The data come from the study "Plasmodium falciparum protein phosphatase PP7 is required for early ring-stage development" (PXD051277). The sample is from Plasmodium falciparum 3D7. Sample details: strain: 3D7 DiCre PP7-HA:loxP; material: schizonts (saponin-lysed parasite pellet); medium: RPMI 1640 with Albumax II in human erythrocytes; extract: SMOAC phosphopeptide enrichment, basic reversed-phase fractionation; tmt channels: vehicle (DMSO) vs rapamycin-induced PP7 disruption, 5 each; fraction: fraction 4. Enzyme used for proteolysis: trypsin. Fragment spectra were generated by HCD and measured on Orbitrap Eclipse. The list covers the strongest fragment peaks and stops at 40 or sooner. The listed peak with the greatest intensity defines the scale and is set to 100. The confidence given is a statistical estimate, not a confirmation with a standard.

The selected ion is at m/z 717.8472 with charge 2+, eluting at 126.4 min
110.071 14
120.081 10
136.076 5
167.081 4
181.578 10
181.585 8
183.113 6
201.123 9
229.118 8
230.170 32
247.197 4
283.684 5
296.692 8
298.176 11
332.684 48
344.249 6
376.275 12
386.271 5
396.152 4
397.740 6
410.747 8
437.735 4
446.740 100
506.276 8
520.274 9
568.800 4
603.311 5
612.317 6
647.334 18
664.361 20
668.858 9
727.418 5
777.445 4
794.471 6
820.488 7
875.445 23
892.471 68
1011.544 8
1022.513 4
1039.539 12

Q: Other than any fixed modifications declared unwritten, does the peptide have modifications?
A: Yes, as follows: a TMT 6/10/11-plex tag on the N-terminus and phosphorylation on S8.

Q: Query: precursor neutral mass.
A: 1433.680 Da = 2 × (m/z − 1.00728).

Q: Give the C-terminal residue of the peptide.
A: L/I (leucine or isoleucine).

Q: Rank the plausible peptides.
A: [TMT6plex]-RYDIDFPS[Phospho]L
Probability: 0.99

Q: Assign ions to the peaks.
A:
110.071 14 ?
120.081 10 immonium F
136.076 5 immonium Y
167.081 4 ?
181.578 10 ?
181.585 8 ?
183.113 6 ?
201.123 9 y2-98
229.118 8 DI internal
230.170 32 whole tag
247.197 4 ?
283.684 5 ?
296.692 8 ?
298.176 11 y3-98
332.684 48 ?
344.249 6 ?
376.275 12 ?
386.271 5 b1
396.152 4 y3
397.740 6 ?
410.747 8 ?
437.735 4 b5-18(2+)
446.740 100 b5(2+)
506.276 8 ?
520.274 9 b6(2+)
568.800 4 b7(2+)
603.311 5 b8-98(2+)
612.317 6 ?
647.334 18 b3-17
664.361 20 b3
668.858 9 p-98(2+)
727.418 5 ?
777.445 4 b4
794.471 6 ?
820.488 7 ?
875.445 23 b5-17
892.471 68 b5
1011.544 8 a6
1022.513 4 b6-17
1039.539 12 b6

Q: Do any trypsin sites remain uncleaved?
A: 1, C-terminal to R1.

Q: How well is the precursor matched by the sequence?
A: The m/z should be 717.8470 in theory, so the error is +0.3 ppm.